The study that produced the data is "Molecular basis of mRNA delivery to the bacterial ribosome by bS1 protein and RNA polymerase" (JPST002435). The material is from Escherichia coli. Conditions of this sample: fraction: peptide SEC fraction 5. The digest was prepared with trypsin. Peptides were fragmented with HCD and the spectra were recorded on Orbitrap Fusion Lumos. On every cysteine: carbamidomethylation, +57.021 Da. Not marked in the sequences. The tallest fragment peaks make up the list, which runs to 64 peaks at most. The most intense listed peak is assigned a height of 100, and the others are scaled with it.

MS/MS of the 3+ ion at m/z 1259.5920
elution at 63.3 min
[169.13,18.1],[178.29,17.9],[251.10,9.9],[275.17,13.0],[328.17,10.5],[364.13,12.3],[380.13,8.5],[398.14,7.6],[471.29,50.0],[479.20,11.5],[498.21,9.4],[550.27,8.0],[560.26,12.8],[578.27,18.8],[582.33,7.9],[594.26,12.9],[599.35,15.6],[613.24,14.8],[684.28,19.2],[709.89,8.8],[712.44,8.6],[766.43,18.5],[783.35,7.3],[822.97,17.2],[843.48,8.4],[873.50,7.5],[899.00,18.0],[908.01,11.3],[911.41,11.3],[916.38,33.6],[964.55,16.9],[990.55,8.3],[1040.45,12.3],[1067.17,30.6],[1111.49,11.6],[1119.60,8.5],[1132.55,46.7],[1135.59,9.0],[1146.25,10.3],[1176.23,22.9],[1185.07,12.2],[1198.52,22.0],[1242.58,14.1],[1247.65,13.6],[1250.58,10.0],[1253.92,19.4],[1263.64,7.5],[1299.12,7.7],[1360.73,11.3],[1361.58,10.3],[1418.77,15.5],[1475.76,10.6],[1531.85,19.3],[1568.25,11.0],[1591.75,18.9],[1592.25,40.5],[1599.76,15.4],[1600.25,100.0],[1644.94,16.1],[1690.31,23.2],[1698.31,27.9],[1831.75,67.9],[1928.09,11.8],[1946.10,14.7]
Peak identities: 251.10 (b2), 275.17 (y3), 328.17 (int MPV), 364.13 (b3-H2O), 471.29 (y5), 479.20 (b4), 550.27 (a5), 560.26 (b5-H2O), 578.27 (b5), 582.33 (y6-NH3), 599.35 (y6), 712.44 (y7), 843.48 (y8), 990.55 (y9), 1119.60 (y10), 1132.55 (y31 3+), 1176.23 (y32 3+), 1185.07 (y22 2+), 1242.58 (y23 2+), 1247.65 (y11), 1253.92 (prec-NH3 3+), 1299.12 (y24 2+), 1360.73 (y12), 1475.76 (y13), 1568.25 (y29-CH4SO 2+), 1591.75 (y29-NH3 2+), 1592.25 (y29-NH3 2+ isotope), 1600.25 (y29 2+), 1698.31 (y31 2+)
Interpretation: YSMPVPMM(+15.99)NIIN(+0.98)GGEHADNNVDIQEFMIQPVGAK 0.50; else YSMPVPM(+15.99)MNIIN(+0.98)GGEHADNNVDIQEFMIQPVGAK 0.35; else YSM(+15.99)PVPMMNIIN(+0.98)GGEHADNNVDIQEFMIQPVGAK 0.10
Localization is not certain.
From protein: Enolase (eno, P0A6Q1) | Residues: 144-177 | Taxon: Escherichia coli